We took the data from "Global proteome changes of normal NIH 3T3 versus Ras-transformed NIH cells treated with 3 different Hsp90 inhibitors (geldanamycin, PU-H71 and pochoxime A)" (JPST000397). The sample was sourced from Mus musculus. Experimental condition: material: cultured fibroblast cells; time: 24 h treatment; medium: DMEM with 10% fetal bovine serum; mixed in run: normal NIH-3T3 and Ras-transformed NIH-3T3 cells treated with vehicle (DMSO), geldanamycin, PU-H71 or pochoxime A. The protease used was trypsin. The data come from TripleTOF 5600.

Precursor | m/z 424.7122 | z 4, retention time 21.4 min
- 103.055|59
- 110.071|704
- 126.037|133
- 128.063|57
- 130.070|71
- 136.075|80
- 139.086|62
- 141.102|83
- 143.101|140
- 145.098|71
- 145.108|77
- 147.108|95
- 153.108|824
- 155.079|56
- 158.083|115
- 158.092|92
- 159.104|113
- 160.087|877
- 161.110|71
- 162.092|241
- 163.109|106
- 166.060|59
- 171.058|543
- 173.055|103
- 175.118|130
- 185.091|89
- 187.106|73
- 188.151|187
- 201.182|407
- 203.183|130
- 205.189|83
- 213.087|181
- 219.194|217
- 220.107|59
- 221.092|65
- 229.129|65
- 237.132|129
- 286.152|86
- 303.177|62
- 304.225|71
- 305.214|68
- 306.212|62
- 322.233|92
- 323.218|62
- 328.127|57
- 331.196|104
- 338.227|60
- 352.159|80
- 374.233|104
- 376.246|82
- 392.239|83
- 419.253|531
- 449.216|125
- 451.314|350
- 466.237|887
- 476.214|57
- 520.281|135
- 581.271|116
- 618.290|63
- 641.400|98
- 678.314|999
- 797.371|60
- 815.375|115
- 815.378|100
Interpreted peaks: 175.118 y1, 303.177 y3, 466.237 y4, 581.271 y5, 678.314 y6, 815.378 y7, 419.253 b1, 158.092 y1-NH3, 229.129 y2-NH3, 286.152 y3-NH3, 449.216 y4-NH3, 797.371 y7-H2O, 352.159 int. DVH, 110.071 imm H, 136.075 imm Y, 305.214 cleaved tag
Proposed sequence: [iTRAQ8plex]-NFTDVHPDYGAR
How sure: 99%
Modifications: an iTRAQ 8-plex tag on the N-terminus
Theoretical neutral mass: 1694.8319 Da
Precursor error: -7.2 ppm
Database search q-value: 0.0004
Source protein: Catalase (Cat, P24270)
Location: 481-492
Taxon: Mus musculus
Measured neutral mass: 1694.820 Da
Order not shown by the fragments: F2-V5, G10-A11